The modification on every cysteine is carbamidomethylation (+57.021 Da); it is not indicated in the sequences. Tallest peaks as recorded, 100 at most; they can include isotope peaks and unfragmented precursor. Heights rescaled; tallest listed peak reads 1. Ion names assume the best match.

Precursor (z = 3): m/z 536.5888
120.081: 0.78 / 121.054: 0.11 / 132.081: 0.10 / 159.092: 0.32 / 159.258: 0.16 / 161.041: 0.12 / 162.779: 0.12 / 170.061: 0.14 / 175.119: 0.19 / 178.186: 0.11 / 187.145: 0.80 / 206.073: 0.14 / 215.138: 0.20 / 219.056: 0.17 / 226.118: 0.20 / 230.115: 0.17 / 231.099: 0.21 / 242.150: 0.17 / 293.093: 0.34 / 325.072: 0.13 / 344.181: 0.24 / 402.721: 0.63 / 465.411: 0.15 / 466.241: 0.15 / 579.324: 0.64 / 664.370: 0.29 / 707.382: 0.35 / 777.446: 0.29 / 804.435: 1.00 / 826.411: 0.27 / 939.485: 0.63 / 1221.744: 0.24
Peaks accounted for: 175.119 y(1) +R | 466.241 y(3) +QY | 579.324 y(4) +I | 707.382 y(5) +Q | 804.435 y(6) +P | 402.721 y(6)^2+ | 159.092 imm. W
Candidate: WMDWNAPQIQYR, probability 90%
Mods: none | Calculated monoisotopic mass: 1606.7351 Da | Precursor error: +5.9 ppm | Bond coverage: 5 of 11 | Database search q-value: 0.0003 | Protein: Neural cell adhesion molecule L1 (L1cam, P11627) | Position in protein: 739-750 | Order not shown by the fragments: W1-A6, Q10-Y11

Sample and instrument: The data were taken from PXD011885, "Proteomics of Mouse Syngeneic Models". Material from Mus musculus was analysed. Sample conditions: strain: RENCA; tumor type: renal cancer; extract: membrane-enriched fraction. The digesting enzyme was trypsin. Note that the data were acquired on Q Exactive with HCD fragmentation.